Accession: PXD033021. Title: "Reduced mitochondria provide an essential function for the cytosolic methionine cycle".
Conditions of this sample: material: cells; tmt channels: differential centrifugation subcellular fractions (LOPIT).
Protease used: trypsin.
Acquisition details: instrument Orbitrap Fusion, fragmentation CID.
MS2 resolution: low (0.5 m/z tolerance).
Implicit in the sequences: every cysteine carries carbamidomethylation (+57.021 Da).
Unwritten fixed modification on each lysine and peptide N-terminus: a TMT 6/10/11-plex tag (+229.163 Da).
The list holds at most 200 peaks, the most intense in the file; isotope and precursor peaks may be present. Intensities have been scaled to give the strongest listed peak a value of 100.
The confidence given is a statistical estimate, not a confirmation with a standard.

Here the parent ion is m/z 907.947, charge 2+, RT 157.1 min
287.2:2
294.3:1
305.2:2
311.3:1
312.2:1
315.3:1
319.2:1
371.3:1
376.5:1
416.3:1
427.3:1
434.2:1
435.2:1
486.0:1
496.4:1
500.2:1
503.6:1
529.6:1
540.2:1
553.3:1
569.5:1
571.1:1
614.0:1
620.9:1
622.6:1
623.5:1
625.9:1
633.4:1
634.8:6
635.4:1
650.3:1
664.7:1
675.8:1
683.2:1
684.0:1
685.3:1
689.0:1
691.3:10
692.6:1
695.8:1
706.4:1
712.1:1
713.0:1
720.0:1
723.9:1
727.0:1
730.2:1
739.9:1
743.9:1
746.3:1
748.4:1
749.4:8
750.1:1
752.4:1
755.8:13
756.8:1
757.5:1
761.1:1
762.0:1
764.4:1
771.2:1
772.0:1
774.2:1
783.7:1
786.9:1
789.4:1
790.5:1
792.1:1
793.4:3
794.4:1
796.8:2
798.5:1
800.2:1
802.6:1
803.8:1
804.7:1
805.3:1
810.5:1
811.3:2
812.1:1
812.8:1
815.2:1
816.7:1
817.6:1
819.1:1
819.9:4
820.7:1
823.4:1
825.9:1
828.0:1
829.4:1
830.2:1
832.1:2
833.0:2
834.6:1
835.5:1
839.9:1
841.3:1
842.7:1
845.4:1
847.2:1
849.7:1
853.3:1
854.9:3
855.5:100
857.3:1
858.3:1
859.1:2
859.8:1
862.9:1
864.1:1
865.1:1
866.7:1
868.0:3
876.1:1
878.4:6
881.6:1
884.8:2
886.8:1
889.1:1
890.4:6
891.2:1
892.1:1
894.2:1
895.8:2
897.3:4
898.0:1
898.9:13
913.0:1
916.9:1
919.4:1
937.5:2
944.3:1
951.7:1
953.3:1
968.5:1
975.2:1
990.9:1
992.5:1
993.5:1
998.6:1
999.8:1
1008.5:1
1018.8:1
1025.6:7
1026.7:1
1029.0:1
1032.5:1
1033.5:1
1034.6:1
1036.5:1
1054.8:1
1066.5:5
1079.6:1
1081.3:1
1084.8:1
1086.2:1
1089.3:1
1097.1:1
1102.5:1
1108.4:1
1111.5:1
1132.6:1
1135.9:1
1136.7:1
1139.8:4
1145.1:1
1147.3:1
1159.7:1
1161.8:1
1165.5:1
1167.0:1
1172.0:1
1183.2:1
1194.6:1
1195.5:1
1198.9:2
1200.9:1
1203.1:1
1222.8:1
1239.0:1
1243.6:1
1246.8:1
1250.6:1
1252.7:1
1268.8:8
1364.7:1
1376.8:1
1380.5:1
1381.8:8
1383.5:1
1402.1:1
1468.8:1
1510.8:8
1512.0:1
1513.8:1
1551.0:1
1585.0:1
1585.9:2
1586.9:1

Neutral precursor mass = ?
1813.879 Da, i.e. (m/z − 1.00728) × 2.

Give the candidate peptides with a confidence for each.
LCFVEFNELEQAS (confident, 99%)

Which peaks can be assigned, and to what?
y3-H2O (287.2), y3 (305.2), b4 (749.4), b5 (878.4), parent-H2O^2 (898.9), b6 (1025.6), b6 isotope (1026.7), y9 (1066.5), b7 (1139.8), b8 (1268.8), b9 (1381.8), b10 (1510.8), b10 isotope (1512.0)

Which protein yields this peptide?
methionine--tRNA ligase (PAPYR_783, A0ABQ8UUG6), residues 516 to 528.

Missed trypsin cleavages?
No missed sites.

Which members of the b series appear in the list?
b4, b5, b6, b7, b8, b9 and b10.